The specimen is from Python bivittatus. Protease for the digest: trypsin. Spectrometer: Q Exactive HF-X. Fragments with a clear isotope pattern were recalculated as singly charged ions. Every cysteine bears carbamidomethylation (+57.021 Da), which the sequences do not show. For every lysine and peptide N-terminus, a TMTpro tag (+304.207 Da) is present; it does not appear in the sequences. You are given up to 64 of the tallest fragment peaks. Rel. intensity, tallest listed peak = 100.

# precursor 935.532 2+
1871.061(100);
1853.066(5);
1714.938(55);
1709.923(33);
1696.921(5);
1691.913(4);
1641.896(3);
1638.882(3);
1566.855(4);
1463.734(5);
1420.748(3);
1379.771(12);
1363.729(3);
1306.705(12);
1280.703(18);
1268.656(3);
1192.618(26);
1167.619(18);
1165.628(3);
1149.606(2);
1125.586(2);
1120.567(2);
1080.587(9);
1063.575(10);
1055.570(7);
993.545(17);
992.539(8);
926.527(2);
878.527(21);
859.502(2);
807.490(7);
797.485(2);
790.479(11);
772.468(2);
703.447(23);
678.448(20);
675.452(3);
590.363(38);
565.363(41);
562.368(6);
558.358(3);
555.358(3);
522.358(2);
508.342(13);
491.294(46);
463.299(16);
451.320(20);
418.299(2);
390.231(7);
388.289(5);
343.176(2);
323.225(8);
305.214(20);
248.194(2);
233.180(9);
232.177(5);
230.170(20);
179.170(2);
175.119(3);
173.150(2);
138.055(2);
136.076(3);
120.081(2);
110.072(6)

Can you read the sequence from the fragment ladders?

The precursor at m/z 935.532 with charge 2+ has a neutral mass of 1869.049 Da.

y fragments, read from the C-terminus, starting with one water and one proton (19.018):
y1 451.320: +432.302 = K(+304.21)
y2 508.342: +57.022 = G
y3 565.363: +57.021 = G
y4 678.448: +113.085 = L/I
y5 807.490: +129.042 = E
y6 878.527: +71.037 = A
y8 1080.587: +202.060 = a gap that fits A + M, or D + S (order open)
y9 1167.619: +87.032 = S
y10 1280.703: +113.084 = L/I
y11 1379.771: +99.068 = V
Going from the last y ion to the whole peptide (MH+): 490.29 = W with the terminal +304.21

Reading from the N-terminal end, the b series starts at a proton (1.007):
b1 491.294: +490.287 = W with the terminal +304.21
b2 590.363: +99.069 = V
b3 703.447: +113.084 = L/I
b4 790.479: +87.032 = S
b6 992.539: +202.060 = a gap that fits A + M, or D + S (order open)
b7 1063.575: +71.036 = A
b8 1192.618: +129.043 = E

From these steps alone: WVLS<202.060>AELGGK. Mass does not tell L from I, so L stands for either.

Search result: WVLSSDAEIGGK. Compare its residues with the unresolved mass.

202.060: SD, 202.059 by calculation
Its calculated mass is 1869.049 Da, and the precursor gives 1869.049.

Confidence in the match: secure
Assigned peaks:
- whole tag, 305.214
- y1, 451.320
- a1, 463.299
- b1, 491.294
- y2, 508.342
- a2, 562.368
- y3, 565.363
- b2, 590.363
- a3, 675.452
- y4, 678.448
- b3, 703.447
- b4-18, 772.468
- b4, 790.479
- y5, 807.490
- b5-18, 859.502
- y6, 878.527
- p-18(2+), 926.527
- b6, 992.539
- b7, 1063.575
- y8, 1080.587
- y9-18, 1149.606
- y9, 1167.619
- b8, 1192.618
- y10, 1280.703
- y11, 1379.771